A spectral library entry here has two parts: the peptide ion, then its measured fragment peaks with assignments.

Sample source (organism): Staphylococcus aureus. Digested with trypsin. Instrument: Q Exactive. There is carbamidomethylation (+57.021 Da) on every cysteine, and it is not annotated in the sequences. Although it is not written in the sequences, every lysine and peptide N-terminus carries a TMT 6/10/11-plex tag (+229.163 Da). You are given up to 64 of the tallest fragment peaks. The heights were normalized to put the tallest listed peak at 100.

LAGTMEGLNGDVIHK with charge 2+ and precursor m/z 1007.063
110.072 25 imm(H)
132.994 4
136.076 5
156.077 4
173.150 5
175.119 6
175.156 4
188.160 4
229.167 4
230.031 4
230.170 100 intact tag
248.180 13
288.204 3
315.259 21 a1
330.270 3
343.254 38 b1
359.214 4
376.275 65 y1
386.297 5 a2
414.291 28 b2
471.312 17 b3
473.329 8
513.334 83 y2
544.367 6 a4
572.361 25 b4
626.418 24 y3
675.409 6 a5
703.400 16 b5
725.485 36 y4
804.448 6 a6
828.434 4
832.442 35 b6
889.462 21 b7
892.480 4
897.533 12 y6
930.009 4
959.063 7
974.555 7 a8
985.049 4
994.548 4 y7-NH3
1002.548 13 b8
1011.577 15 y7
1076.652 4
1116.591 14 b9
1173.613 4 b10
1181.684 19 y9
1270.627 5 b11-H2O
1288.640 61 b11
1310.721 13 y10
1387.705 25 b12
1441.764 9 y11
1500.794 28 b13
1542.814 6 y12
1599.841 14 y13
1627.863 6
1637.855 10 b14
1655.859 9
1670.871 14 y14
1783.958 6
1837.969 6
1840.981 5
1854.991 18
1864.032 5
1995.110 21
How sure: confident, 99%

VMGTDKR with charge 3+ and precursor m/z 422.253
104.053 5 imm(M)
110.072 4
112.087 5 imm(R-NH3)
113.071 2
115.087 3
116.071 5
143.118 2
155.119 1
157.126 2
158.092 5 y1-NH3
173.150 1
175.119 21 y1
186.153 1
188.160 3
229.167 2
230.170 48 intact tag
248.181 1
266.190 2
301.244 11 a1
303.214 2
313.244 2
324.205 1 y3++
329.239 21 b1
330.271 2
357.226 2
360.234 2
372.281 1
374.251 6
376.276 3
432.230 1
460.279 9 b2
472.344 2
473.328 3
515.350 7 y2-NH3
517.300 10 b3
532.377 100 y2
542.362 1
572.344 1
574.320 1
587.372 1
590.354 3 a4
600.337 2 b4-H2O
618.348 4 b4
630.377 3 y3-NH3
661.390 4
689.348 2
715.364 2 b5-H2O
733.375 31 b5
750.401 2
780.402 1
788.445 2 y5-NH3
805.474 3 y5
843.548 1
919.489 2 y6-NH3
936.513 8 y6
937.494 1
948.493 3
950.490 5
954.514 3
956.507 4
1001.640 2
1089.593 2
1106.618 7
1220.719 1
How sure: confident, 99%

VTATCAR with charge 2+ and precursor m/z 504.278
110.071 9
112.087 18 imm(R-NH3)
113.071 5
114.066 7
115.087 11
116.071 12
133.043 28 imm(C(cam))
158.092 36 y1-NH3
173.128 15
173.149 5
175.119 77 y1
186.153 6
188.159 8
201.123 11
204.080 5 internal-CA-CO
216.110 4
229.129 16 y2-NH3
230.170 100 intact tag
232.075 7 internal-CA
234.120 6
246.156 11 y2
248.181 6
262.085 6 internal-TC
271.176 5
287.147 5
292.683 6
301.243 30 a1
327.194 12
329.238 32 b1
333.122 4 internal-ATC
376.275 12
380.227 5
386.260 4
389.160 17 y3-NH3
406.186 5 y3
430.286 21 b2
473.327 8 a3
487.263 9
490.207 9 y4-NH3
507.234 6 y4
558.344 9
574.375 7 a4
578.271 16 y5
584.360 20 b4-H2O
601.385 7
602.370 50 b4
635.292 7
653.380 4
671.391 20
679.318 69 y6
715.409 6
734.408 19 a5
744.390 9 b5-H2O
762.401 35 b5
778.385 27
832.397 9
833.433 8 b6
835.407 8
849.422 74
916.541 10
944.562 7
963.523 26
989.539 8
1001.638 36
How sure: confident, 99%

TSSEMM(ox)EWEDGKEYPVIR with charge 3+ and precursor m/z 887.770
136.076 3 imm(Y)
158.092 3 y1-NH3
159.091 13 imm(W)
169.133 2 internal-PV-CO
173.150 4
175.119 38 y1
175.156 2
188.159 3
197.128 4 internal-PV
230.170 28 intact tag
271.176 5 y2-NH3
287.191 3
303.222 6 a1
331.217 10 b1
418.249 6 b2
467.297 5 y4-NH3
484.324 14 y4
505.281 5 b3
544.329 4 internal-GKE
606.329 6 a4
634.324 19 b4
647.387 21 y5
659.355 3 internal-EDGK
707.392 3 internal-GKEY
765.364 15 b5
776.429 5 y6
848.401 8 b6-CH4SO
949.451 2
977.444 16 b7-CH4SO
1032.584 3
1033.583 5
1041.442 5 b7
1133.689 2 y7
1163.522 4 b8-CH4SO
1190.708 81 y8
1220.087 8
1292.566 3 b9-CH4SO
1305.736 13 y9
1359.740 2
1407.593 13 b10-CH4SO
1434.778 5 y10
1620.856 12 y11
1821.871 4 b12-CH4SO
1832.937 4 y13-CH4SO
1922.919 3
1950.913 11 b13-CH4SO
1963.977 4 y14-CH4SO
2014.911 2 b13
2085.990 3
2113.978 8 b14-CH4SO
2180.046 2 y16-CH4SO
2267.084 4 y17-CH4SO
2310.102 4 b16-CH4SO
2368.136 4
2422.152 4
2437.236 2
2440.168 24
2504.165 3
2509.259 5
2523.276 6
2579.282 7
2597.293 100
2624.340 2
2643.281 3
How sure: confident, 98%